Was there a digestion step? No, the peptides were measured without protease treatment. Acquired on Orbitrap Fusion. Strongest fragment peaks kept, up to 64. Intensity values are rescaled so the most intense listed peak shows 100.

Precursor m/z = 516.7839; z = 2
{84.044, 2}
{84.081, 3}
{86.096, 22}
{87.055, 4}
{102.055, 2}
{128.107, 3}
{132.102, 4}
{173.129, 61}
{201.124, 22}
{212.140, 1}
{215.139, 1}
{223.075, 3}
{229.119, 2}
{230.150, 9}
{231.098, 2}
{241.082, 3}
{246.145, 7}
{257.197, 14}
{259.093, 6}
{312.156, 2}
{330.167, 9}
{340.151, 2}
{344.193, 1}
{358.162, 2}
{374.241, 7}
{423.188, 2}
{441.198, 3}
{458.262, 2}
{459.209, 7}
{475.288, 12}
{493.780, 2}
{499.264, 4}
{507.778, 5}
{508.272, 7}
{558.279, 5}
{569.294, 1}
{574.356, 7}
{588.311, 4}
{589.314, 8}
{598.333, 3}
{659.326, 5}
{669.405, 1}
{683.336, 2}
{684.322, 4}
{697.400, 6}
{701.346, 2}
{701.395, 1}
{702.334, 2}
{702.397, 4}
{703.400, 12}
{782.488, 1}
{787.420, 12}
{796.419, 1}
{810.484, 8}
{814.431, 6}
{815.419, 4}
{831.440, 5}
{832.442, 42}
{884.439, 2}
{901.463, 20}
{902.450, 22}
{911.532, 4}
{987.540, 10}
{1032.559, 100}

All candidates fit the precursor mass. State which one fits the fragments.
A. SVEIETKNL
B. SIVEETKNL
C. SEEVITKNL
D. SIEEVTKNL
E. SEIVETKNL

D; SIEEVTKNL.

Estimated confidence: 0.99
Fragment assignments:
84.044 → immonium E-18
84.081 → immonium K-17
86.096 → immonium L/I
87.055 → immonium N
102.055 → immonium E
132.102 → y1
173.129 → a2
201.124 → b2
212.140 → int(TK-18)
229.119 → y2-17
230.150 → int(TK)
231.098 → int(EE-28)
241.082 → int(EE-18)
246.145 → y2
259.093 → int(EE)
312.156 → b3-18
330.167 → b3
340.151 → int(EEV-18)
344.193 → int(TKN)
358.162 → int(EEV)
374.241 → y3
441.198 → b4-18
458.262 → y4-17
459.209 → b4
475.288 → y4
507.778 → parent-18^2+
508.272 → parent-17^2+
558.279 → b5
574.356 → y5
659.326 → b6
703.400 → y6
787.420 → b7
814.431 → y7-18
815.419 → y7-17
832.442 → y7
884.439 → b8-17
901.463 → b8
1032.559 → parent